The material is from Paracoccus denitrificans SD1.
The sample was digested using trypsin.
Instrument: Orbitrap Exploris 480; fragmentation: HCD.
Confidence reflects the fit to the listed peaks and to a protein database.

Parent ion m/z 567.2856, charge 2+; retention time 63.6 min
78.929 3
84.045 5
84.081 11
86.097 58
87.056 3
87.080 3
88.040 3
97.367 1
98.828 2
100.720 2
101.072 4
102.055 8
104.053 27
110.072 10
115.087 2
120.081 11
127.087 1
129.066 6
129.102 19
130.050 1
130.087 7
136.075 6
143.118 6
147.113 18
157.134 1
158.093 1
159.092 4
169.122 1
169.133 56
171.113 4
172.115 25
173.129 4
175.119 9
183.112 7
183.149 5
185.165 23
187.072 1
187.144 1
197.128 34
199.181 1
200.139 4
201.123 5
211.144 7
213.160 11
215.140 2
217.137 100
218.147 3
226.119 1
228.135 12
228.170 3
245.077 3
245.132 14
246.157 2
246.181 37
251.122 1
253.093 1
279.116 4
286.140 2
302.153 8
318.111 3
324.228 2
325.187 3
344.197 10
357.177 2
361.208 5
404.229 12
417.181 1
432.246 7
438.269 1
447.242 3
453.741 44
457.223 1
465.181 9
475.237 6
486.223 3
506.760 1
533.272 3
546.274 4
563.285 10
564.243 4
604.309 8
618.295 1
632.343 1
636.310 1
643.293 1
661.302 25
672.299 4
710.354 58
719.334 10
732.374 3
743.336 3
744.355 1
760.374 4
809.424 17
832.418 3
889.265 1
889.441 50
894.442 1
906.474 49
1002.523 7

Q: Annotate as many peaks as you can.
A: y1 (147.113), y2 (218.147), y3 (404.229), y4 (533.272), y5 (604.309), y6 (719.334), y7 (832.418), y8 (889.441), y9 (1002.523), b2 (245.132), b3 (302.153), y1-H2O (129.102), y1-NH3 (130.087), y2-H2O (200.139), y2-NH3 (201.123), a2 (217.137), int(GLD) (286.140), int(GLDA) (357.177), imm. E-H2O (84.045), imm. K-NH3 (84.081), imm. L/I (86.097), imm. D (88.040), imm. E (102.055), imm. M (104.053), imm. W (159.092)

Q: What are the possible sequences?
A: MIGLDAEWAK (99%)
Apparently also in the isolation window: AGVPVFMADVK (2+), giving b2 (129.066), b3 (228.135), y2 (246.181), b4 (325.187), y3 (361.208), y4 (432.246), y5 (563.285), y6 (710.354), y7 (809.424), y8 (906.474)